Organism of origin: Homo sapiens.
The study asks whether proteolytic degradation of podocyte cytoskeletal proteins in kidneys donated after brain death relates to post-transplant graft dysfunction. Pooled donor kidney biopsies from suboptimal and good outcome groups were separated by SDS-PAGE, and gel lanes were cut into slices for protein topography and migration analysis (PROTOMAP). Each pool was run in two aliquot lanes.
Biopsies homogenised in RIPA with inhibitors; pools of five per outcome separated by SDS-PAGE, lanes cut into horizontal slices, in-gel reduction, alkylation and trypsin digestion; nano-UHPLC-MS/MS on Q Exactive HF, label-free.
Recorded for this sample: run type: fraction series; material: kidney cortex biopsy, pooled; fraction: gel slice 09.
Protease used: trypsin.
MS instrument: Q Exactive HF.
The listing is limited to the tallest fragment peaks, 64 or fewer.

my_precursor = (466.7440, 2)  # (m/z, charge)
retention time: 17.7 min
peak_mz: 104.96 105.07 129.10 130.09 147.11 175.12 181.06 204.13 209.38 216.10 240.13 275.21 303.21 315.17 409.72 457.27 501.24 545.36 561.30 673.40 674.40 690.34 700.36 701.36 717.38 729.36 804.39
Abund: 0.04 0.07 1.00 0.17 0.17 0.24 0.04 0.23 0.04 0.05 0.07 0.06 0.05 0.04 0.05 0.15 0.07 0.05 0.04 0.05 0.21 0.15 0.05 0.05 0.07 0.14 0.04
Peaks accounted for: 175.12 (y_1 +R); 303.21 (y_2 +K); 561.30 (y_4 +EE); 690.34 (y_5 +E); 804.39 (y_6 +N)
Assignment: KNEEEKR (0.95)
Mods: none | Calculated monoisotopic mass: 931.4723 Da | Bonds covered: 5 of 6 | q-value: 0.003 | Source protein: Protein FAM32A (FAM32A, Q9Y421) | Location: 46-52 | Precursor neutral mass: 931.473 Da